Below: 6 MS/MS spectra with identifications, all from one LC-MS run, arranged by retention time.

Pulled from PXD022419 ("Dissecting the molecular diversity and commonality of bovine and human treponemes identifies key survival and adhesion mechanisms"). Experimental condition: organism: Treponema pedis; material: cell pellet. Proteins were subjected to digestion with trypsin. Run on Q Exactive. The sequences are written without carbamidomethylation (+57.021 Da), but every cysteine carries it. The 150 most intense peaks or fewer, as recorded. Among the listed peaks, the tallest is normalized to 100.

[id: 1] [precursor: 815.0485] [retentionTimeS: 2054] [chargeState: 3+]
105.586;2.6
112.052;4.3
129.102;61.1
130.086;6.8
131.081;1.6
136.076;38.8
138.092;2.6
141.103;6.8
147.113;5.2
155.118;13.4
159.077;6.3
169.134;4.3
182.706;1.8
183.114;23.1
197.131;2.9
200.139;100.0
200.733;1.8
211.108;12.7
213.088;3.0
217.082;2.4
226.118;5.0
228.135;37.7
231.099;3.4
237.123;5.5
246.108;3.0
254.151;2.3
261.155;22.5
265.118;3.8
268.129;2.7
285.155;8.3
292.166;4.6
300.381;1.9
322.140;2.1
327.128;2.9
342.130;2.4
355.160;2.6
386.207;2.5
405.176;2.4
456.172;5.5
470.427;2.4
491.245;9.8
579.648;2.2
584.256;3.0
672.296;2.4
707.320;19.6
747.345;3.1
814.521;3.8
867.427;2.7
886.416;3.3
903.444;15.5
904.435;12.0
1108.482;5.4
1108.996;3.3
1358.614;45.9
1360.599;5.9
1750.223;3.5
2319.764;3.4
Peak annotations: {"147.113": "y1", "261.155": "y2", "131.081": "y2^2+", "491.245": "y4", "707.320": "y6", "903.444": "y8", "1358.614": "y12", "228.135": "b2", "285.155": "b3", "386.207": "b4", "129.102": "y1-H2O", "130.086": "y1-NH3", "237.123": "y4-H2O^2+", "886.416": "y8-NH3", "211.108": "b2-NH3", "268.129": "b3-NH3", "200.139": "a2", "159.077": "internal GT", "213.088": "internal PD", "217.082": "internal SE", "231.099": "internal ET", "246.108": "internal TGS", "265.118": "internal TY", "292.166": "internal YK", "322.140": "internal GTY", "327.128": "internal PDN", "456.172": "internal PDNE", "136.076": "immonium Y"}
Peptide call: NLGTYTGSYKPDNEPVSETENK
Estimated confidence: high, 90%
Not ruled out: none

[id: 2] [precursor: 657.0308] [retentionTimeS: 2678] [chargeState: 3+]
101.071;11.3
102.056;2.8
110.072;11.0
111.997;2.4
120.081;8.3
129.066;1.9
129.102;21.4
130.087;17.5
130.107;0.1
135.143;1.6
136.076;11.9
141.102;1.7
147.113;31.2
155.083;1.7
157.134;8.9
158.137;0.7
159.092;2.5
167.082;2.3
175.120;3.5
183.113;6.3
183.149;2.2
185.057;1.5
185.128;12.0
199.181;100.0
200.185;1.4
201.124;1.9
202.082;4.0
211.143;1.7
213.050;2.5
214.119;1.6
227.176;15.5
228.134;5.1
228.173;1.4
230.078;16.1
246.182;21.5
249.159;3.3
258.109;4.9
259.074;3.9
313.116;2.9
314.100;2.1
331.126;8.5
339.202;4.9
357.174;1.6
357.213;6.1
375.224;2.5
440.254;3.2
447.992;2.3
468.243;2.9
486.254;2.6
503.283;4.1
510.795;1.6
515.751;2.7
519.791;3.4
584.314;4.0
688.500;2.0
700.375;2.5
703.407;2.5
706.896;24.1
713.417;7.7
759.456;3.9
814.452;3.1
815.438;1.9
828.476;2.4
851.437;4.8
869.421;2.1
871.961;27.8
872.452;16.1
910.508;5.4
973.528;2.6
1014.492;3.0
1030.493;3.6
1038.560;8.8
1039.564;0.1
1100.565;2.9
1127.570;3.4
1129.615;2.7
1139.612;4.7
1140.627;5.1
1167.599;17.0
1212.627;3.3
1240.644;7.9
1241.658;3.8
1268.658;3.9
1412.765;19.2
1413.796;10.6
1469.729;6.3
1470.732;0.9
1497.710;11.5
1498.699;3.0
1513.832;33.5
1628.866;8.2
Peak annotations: {"147.113": "y1", "246.182": "y2", "375.224": "y3", "503.283": "y4", "713.417": "y6", "357.213": "y6^2+", "973.528": "y8", "1129.615": "y9", "1412.765": "y12", "706.896": "y12^2+", "1513.832": "y13", "1628.866": "y14", "871.961": "y15^2+", "227.176": "b2", "129.102": "y1-H2O", "130.087": "y1-NH3", "228.173": "y2-H2O", "486.254": "y4-NH3", "199.181": "a2", "183.149": "internal PL-CO", "202.082": "internal ND-CO", "211.143": "internal PL", "228.134": "internal IN", "230.078": "internal ND", "258.109": "internal QE", "313.116": "internal NDT-H2O", "331.126": "internal NDT", "339.202": "internal PLQ", "357.174": "internal QEV", "468.243": "internal PLQE", "700.375": "internal PSVRPY", "101.071": "immonium Q", "102.056": "immonium E", "136.076": "immonium Y", "130.107": "y1-H2O iso1", "200.185": "a2 iso1"}
Peptide call: LINDTPSVRPYPLQEVK
Estimated confidence: very high, 99%
Not ruled out: none

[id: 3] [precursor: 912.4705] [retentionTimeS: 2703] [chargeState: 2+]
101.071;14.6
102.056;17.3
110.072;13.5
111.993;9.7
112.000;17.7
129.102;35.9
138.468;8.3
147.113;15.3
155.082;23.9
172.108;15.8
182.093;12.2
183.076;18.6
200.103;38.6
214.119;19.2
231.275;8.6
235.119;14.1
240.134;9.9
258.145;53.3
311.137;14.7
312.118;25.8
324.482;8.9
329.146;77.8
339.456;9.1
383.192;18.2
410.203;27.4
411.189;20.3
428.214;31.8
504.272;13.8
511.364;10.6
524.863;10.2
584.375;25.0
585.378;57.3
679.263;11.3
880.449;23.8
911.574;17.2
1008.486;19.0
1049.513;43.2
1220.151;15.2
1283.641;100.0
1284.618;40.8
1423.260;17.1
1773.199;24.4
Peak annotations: {"147.113": "y1", "504.272": "y4", "1283.641": "y11", "200.103": "b2", "329.146": "b3", "428.214": "b4", "129.102": "y1-H2O", "258.145": "y2-H2O", "182.093": "b2-H2O", "183.076": "b2-NH3", "311.137": "b3-H2O", "312.118": "b3-NH3", "410.203": "b4-H2O", "411.189": "b4-NH3", "101.071": "a1", "172.108": "a2", "214.119": "internal NV", "235.119": "internal PH", "102.056": "immonium E", "110.072": "immonium H"}
Peptide call: QAEVLPHGLFNNVEEK
Estimated confidence: high, 90%
Not ruled out: none

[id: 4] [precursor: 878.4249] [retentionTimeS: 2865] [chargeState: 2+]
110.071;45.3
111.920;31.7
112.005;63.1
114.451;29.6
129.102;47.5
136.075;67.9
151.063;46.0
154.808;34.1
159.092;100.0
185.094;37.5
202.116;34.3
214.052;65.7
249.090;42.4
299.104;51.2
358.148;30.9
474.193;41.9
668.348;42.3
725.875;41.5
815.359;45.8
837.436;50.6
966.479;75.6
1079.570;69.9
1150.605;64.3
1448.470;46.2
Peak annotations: {"837.436": "y7", "966.479": "y8", "1079.570": "y9", "1150.605": "y10", "249.090": "b2", "129.102": "y1-H2O", "358.148": "internal NGW", "136.075": "immonium Y", "159.092": "immonium W"}
Peptide call: TM[Oxidation]NGWAIEGIQQTYK
Estimated confidence: high, 90%
Not ruled out: none

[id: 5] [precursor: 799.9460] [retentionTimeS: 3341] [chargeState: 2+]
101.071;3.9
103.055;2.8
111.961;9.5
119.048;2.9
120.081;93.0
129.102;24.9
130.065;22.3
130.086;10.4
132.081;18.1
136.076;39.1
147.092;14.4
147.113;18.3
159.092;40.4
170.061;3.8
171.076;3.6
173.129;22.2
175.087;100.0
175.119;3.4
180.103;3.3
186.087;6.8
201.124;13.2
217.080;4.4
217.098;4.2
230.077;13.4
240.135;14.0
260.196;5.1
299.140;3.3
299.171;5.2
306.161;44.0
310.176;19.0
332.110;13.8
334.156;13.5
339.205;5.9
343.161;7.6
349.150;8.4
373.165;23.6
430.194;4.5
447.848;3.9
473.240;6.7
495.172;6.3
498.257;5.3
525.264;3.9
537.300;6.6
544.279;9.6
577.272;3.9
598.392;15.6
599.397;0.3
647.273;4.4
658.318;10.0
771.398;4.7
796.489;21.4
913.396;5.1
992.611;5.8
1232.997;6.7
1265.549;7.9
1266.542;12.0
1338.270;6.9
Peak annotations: {"147.113": "y1", "260.196": "y2", "598.392": "y6", "796.489": "y8", "201.124": "b2", "430.194": "b4", "129.102": "y1-H2O", "130.086": "y1-NH3", "992.611": "y10-CH4SO", "525.264": "b5-H2O", "173.129": "a2", "599.397": "y6 iso1"}
Peptide call: SIDNILM[Oxidation]PTPAAVLK
Estimated confidence: high, 90%
Not ruled out: none

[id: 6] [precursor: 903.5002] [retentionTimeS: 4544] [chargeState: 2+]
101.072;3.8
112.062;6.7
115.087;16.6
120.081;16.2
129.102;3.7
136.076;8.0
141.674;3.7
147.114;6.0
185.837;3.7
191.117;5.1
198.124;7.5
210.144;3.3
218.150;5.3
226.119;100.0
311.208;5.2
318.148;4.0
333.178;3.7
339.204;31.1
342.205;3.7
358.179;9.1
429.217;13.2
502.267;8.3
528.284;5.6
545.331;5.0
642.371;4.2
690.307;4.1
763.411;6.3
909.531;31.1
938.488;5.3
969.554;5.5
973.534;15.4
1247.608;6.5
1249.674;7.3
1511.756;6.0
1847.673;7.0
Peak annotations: {"147.114": "y1", "218.150": "y2", "333.178": "y3", "545.331": "y5", "763.411": "y7", "973.534": "y9", "1249.674": "y11", "129.102": "y1-H2O", "191.117": "a2", "318.148": "internal M[Oxidation]AV", "339.204": "internal PQI", "358.179": "internal PLM[Oxidation]", "429.217": "internal PLM[Oxidation]A", "502.267": "internal PQIY", "528.284": "internal PLM[Oxidation]AV", "101.072": "immonium Q", "120.081": "immonium F", "136.076": "immonium Y"}
Peptide call: AFPQIYLPLM[Oxidation]AVLDAK
Estimated confidence: high, 90%
Not ruled out: none